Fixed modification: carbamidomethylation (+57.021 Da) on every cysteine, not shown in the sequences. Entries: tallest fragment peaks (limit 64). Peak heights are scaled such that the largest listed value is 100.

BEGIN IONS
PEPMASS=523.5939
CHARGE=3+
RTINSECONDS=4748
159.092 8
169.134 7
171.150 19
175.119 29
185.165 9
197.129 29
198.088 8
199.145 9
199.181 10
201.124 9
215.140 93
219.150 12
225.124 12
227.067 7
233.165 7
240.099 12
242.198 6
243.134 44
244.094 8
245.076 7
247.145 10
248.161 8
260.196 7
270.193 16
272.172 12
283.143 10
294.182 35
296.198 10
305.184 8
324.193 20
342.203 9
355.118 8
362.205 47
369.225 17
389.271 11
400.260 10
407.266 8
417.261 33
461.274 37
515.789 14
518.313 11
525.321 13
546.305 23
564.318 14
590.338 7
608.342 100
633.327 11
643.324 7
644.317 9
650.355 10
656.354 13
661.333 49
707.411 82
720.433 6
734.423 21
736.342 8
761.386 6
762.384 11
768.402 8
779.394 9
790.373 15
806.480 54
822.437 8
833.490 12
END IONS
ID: RLFEDEEQDLFK (confidence 99%)
Modified residues: none; Chemical formula: C70H105N17O24; Monoisotopic mass: 1567.7518 Da; Explained intensity: 22%; Backbone bonds with an ion: 8 of 11; Neutral mass: 1567.760 Da; Stretches of unproven order: R1-L2, Q8-D9, F11-K12
Peak identities: 661.333: b5, 294.182: y2, 417.261: b3, 546.305: b4, 270.193: b2, 790.373: b6, 389.271: a3, 518.313: a4, 633.327: y5-NH3, 762.384: a6, 650.355: y5, 779.394: y6, 407.266: y3, 643.324: b5-H2O, 242.198: a2, 761.386: y6-H2O

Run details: Sample organism: Bombyx mori. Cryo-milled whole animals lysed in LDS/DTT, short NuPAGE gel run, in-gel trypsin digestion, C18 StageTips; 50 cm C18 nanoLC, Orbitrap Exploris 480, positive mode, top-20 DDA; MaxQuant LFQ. The sample: material: whole animal; time: pupa, day 3 post-pupation; stage: pupa. Proteins were proteolysed with trypsin. Recorded with HCD fragmentation (instrument: Orbitrap Exploris 480).